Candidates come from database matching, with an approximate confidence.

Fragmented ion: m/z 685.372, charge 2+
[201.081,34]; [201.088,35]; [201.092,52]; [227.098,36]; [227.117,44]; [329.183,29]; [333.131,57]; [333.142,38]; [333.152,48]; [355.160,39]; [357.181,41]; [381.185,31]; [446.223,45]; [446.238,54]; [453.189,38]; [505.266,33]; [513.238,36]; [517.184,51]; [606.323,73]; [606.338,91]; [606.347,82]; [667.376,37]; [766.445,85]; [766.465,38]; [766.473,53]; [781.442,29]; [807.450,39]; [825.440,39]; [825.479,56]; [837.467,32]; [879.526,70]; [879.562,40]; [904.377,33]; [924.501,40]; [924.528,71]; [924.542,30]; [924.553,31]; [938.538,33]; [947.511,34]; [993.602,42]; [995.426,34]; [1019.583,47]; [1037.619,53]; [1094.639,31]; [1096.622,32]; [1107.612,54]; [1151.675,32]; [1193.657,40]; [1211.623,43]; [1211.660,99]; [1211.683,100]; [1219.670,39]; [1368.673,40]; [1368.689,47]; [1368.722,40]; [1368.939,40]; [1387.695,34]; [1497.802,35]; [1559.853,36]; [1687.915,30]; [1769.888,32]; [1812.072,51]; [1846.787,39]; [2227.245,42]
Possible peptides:
- GTPEQKALVIGGEA, probability 0.99
Calculated monoisotopic mass: 1368.7249 Da
Intensity explained: 29%
Bond coverage: 7 of 13
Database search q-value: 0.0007
Species: Homo sapiens
Observed mass: 1368.729 Da
Order not fixed by the main ion series: G1-T2, P3-Q5, K6-L8, E13-A14
Matched peaks: 201.088 (y2-H2O+) | 333.142 (y4+) | 355.160 (internal PEQ) | 357.181 (internal IGGE) | 446.223 (y5+) | 513.238 (b5+) | 606.338 (y12++) | 667.376 (internal PEQKAL) | 807.450 (b8-H2O+) | 825.440 (b8+) | 924.528 (b9+) | 1019.583 (b10-H2O+) | 1037.619 (b10+) | 1094.639 (b11+) | 1096.622 (y11-H2O+) | 1151.675 (b12+) | 1193.657 (y12-H2O+) | 1211.660 (y12+)

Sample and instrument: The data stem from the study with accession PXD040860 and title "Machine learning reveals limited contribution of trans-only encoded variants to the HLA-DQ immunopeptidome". Sample organism: Homo sapiens. Sample conditions: run type: fraction series; strain: IHW09031; material: HLA-homozygous B lymphoblastoid cells; medium: RPMI with 15% fetal bovine serum and sodium pyruvate; extract: HLA-DQ-bound peptides (SPVL3 antibody affinity eluate); fraction: RP-HPLC fraction 19. A protease was not used on the sample before the peptides were measured. The mass spectrometer was TripleTOF 5600.